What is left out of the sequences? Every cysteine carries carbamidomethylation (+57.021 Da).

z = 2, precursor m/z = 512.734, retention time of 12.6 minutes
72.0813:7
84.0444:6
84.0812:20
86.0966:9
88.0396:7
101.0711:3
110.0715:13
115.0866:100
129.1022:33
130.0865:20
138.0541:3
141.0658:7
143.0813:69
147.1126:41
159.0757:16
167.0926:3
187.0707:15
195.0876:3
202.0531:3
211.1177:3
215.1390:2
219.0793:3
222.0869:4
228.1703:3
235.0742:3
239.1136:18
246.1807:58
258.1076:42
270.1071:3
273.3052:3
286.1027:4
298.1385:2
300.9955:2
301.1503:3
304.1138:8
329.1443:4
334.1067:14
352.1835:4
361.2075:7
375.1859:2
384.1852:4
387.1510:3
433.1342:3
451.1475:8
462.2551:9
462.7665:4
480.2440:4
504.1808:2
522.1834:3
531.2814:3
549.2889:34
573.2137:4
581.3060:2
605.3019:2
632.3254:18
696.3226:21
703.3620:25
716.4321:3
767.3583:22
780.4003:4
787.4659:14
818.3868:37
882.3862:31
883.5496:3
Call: AADAM[Oxidation]STDVK (confidence 0.99)
Monoisotopic mass: 1023.4543 Da | Bond coverage: 8 of 9 | Order not shown by the fragments: none
Interpreted peaks: immonium V (72.0813), immonium K-NH3 (84.0812), immonium D (88.0396), a2 (115.0866), y1-H2O (129.1022), y1-NH3 (130.0865), b2 (143.0813), y1 (147.1126), internal-AD-CO (159.0757), internal-AD (187.0707), internal-AM[Oxidation] (219.0793), y2-H2O (228.1703), internal-M[Oxidation]S (235.0742), y2 (246.1807), b3 (258.1076), internal-STD-H2O (286.1027), a4 (301.1503), internal-STD (304.1138), b4 (329.1443), internal-DAM[Oxidation] (334.1067), y7-CH4SO²⁺ (352.1835), y3 (361.2075), y7²⁺ (384.1852), internal-M[Oxidation]STD (451.1475), y4 (462.2551), y5-H2O (531.2814), y5 (549.2889), y6-CH4SO (632.3254), y6 (696.3226), y7-CH4SO (703.3620), y7 (767.3583), y8-CH4SO (818.3868), y8 (882.3862)

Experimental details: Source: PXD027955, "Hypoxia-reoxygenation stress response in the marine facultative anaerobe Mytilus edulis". The specimen is from Mytilus edulis. Sample details: material: digestive gland mitochondria; extract: phosphoprotein enrichment; treatment: normoxic control. Proteins were digested with trypsin. Spectra from Q Exactive.